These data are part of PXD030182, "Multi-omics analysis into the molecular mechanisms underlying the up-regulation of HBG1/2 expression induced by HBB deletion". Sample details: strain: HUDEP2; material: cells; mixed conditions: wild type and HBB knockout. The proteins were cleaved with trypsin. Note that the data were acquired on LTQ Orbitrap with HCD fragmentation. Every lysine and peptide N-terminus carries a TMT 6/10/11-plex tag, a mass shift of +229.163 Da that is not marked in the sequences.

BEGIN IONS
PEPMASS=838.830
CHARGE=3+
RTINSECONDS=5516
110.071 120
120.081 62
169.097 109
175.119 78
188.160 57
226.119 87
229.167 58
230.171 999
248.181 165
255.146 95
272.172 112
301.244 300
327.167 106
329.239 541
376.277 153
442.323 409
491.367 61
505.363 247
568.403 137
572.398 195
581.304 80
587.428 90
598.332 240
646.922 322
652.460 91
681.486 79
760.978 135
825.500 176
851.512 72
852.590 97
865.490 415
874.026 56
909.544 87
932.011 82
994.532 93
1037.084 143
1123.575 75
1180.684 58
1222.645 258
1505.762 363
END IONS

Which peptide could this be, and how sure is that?
VLPIKPADVEEPAVPQTPR
Assignment confidence: 0.99
Other candidates: none

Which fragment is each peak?
ion	m/z
tag ion	230.171
b1	329.239
y8	865.490
b2	442.323
y14	1505.762
b8^2	646.922
a1	301.244
y11	1222.645
b5^2	505.363
y5	598.332
b11^2	825.500
y17^2	1037.084
internal PIK	568.403
b10^2	760.978
y2	272.172
internal PA	169.097
internal PQT	327.167
y2-NH3	255.146
y9	994.532
b4	652.460
b13^2	909.544
internal PQ	226.119
y15^2	932.011
y5-NH3	581.304
internal LPIK	681.486
y1	175.119
y10	1123.575
b12^2	874.026

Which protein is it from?
RNA-binding protein 33 (RBM33, Q96EV2), residues 930 to 948.

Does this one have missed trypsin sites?
The peptide contains none.

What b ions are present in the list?
b1, b2, b4, b5, b8, b10, b11, b12 and b13.